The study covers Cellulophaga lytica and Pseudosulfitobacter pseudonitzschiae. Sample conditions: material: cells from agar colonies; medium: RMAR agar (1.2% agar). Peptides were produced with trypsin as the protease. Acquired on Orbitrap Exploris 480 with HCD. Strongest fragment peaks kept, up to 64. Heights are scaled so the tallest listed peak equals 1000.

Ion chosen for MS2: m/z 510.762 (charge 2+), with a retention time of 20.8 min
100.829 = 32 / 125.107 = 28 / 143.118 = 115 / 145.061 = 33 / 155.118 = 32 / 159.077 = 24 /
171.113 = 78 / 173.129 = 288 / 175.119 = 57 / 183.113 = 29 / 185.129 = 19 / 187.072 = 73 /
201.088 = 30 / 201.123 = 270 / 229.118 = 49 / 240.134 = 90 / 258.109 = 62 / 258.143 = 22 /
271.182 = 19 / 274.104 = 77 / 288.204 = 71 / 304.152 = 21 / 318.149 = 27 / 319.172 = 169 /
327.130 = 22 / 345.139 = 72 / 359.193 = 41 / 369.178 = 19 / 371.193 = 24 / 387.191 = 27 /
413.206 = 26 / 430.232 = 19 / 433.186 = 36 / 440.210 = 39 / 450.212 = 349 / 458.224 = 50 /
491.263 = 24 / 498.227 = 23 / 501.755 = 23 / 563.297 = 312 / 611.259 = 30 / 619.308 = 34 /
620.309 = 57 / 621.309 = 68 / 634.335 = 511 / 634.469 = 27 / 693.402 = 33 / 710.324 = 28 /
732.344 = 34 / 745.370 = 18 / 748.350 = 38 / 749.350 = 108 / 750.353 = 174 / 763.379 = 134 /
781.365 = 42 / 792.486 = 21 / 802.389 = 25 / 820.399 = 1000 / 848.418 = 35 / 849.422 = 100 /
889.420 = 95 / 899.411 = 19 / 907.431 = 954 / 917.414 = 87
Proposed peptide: LSGEALMGSR [very strong]
Modifications: none
Molecular formula: C41H73N13O15S
Theoretical neutral mass: 1019.5070 Da
Matched intensity: 77%
Cleavages seen: 8 of 9
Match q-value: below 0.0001
Source protein: Uridylate kinase (pyrH, F0RC26)
Taxon: Cellulophaga lytica
Precursor neutral mass: 1019.509 Da
Residues whose order the peaks leave open: G8-S9
Fragment annotation: SG internal = 145.061; GE-CO internal = 159.077; a2 = 173.129; y1 = 175.119; b2-H2O = 183.113; AL internal = 185.129; GE internal = 187.072; EA internal = 201.088; b2 = 201.123; b3-H2O = 240.134; GEA internal = 258.109; b3 = 258.143; SGE internal = 274.104; y3 = 319.172; SGEA internal = 345.139; a4 = 359.193; b4-H2O = 369.178; GEAL internal = 371.193; b4 = 387.191; a5 = 430.232; y4-NH3 = 433.186; b5-H2O = 440.210; y4 = 450.212; b5 = 458.224; prec-H2O²⁺ = 501.755; y5 = 563.297; y6 = 634.335; y7-H2O = 745.370; y7 = 763.379; y8-H2O = 802.389; y8 = 820.399; y9-H2O = 889.420; y9 = 907.431